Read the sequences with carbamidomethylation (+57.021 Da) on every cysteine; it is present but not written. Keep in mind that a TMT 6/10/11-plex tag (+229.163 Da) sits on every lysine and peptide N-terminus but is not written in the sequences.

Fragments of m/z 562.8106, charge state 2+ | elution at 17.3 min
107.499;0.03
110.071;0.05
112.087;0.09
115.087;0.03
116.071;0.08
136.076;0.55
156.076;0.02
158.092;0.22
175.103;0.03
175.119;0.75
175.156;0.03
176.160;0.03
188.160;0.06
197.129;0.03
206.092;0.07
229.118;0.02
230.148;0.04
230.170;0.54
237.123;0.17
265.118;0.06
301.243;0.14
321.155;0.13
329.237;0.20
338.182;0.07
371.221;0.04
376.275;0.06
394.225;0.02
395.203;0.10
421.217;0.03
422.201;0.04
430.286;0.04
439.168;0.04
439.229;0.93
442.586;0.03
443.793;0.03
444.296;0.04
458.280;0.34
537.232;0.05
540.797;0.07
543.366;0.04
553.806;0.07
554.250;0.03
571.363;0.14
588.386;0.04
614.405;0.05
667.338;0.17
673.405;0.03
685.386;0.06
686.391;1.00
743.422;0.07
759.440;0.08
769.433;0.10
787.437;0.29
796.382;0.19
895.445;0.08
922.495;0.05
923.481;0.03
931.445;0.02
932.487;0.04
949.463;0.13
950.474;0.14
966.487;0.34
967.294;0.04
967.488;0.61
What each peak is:
b(4)+ 686.391
y(3)+ 439.229
y(1)+ 175.119
immonium Y 136.076
whole tag 230.170
b(2)+ 458.280
b(5)+ 787.437
y(1)-NH3+ 158.092
b(1)+ 329.237
y(6)+ 796.382
y(5)+ 667.338
int TY-CO 237.123
a(1)+ 301.243
b(3)+ 571.363
y(2)-NH3+ 321.155
b(5)-H2O+ 769.433
immonium R-NH3 112.087
a(5)+ 759.440
precursor-H2O++ 553.806
y(2)+ 338.182
int TY 265.118
y(4)-NH3+ 537.232
a(3)+ 543.366
b(6)-H2O+ 932.487
y(3)-NH3+ 422.201
a(2)+ 430.286
y(4)+ 554.250
y(3)-H2O+ 421.217
int LD 229.118
Candidates, best first:
1. VELDTYR: 99%
Modified residues: only the fixed ones; Calculated monoisotopic mass: 1123.6076 Da; Error: -0.9 ppm; Matched intensity: 71%; Cleavages seen: 6 of 6; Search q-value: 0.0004; Protein: RUN and FYVE domain-containing protein 1 (RUFY1, A0A8V0YJI6); Position in protein: 382-388; Organism: Gallus gallus; Observed mass: 1123.607 Da

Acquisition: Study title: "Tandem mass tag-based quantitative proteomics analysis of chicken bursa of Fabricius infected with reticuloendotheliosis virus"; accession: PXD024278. Species sampled: Gallus gallus. Conditions of this sample: strain: specific-pathogen-free chicken; material: bursa of Fabricius; fraction: 5. Protein cleavage by trypsin. Acquired on Q Exactive Plus with HCD.